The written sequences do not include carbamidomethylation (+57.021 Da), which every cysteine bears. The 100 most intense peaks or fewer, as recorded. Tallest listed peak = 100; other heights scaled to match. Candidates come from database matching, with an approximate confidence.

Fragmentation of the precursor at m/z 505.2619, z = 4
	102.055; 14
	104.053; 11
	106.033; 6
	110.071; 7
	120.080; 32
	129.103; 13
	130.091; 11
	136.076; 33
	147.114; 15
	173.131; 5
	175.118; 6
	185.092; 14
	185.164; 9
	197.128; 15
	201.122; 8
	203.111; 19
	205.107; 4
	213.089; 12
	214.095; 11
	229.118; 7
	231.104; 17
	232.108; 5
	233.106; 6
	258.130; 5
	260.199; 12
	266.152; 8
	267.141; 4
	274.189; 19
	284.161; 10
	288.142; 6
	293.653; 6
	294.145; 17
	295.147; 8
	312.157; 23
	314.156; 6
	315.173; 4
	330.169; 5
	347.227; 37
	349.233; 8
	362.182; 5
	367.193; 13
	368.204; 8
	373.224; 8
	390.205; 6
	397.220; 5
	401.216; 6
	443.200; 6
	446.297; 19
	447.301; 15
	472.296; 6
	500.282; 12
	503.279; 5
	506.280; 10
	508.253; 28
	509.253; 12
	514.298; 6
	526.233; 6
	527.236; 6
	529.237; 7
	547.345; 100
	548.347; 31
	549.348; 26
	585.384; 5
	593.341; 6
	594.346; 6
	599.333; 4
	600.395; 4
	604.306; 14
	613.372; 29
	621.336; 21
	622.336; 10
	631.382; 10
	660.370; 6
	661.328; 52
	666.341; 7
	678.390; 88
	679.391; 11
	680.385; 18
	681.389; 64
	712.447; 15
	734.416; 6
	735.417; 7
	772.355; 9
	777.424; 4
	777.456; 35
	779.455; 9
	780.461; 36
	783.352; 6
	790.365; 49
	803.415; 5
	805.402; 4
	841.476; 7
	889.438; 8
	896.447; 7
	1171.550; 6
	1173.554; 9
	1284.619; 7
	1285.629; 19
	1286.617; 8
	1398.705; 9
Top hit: HLEQLLLACHHYINEK
Estimated probability: 90%
Molecular formula: C90H140N26O25S
Error: -0.9 ppm
Backbone bonds with an ion: 10 of 15
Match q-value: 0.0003
Measured neutral mass: 2017.018 Da
Residues whose order the peaks leave open: H1-Q4, A8-C9, N14-E15
Peak identities: 136.076 -> imm. Y | 508.253 -> b4 | 621.336 -> b5 | 147.114 -> y1 | 102.055 -> imm. E | 604.306 -> b5-NH3 | 129.103 -> y1-H2O | 509.253 -> b4 iso1 | 622.336 -> b5 iso1 | 1284.619 -> y10 | 110.071 -> imm. H | 666.341 -> y5 | 314.156 -> y7+++ | 593.341 -> a5 | 1171.550 -> y9 | 390.205 -> y3 | 734.416 -> b6 | 803.415 -> y6 | 503.279 -> y4 | 362.182 -> b3-H2O
Apparently also in the isolation window: ETVMTVSLK [z=2] - 260.199 -> y2 | 330.169 -> b3 | 347.227 -> y3 | 446.297 -> y4 | 547.345 -> y5 | 661.328 -> b6 | 678.390 -> y6 | 777.456 -> y7

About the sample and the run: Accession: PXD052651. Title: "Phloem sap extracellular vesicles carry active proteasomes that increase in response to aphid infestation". The sample analysed here came from Cucumis melo var. momordica. Conditions of this sample: material: phloem sap extracellular vesicles. Proteins were subjected to digestion with trypsin. For these measurements the instrument was TripleTOF 5600.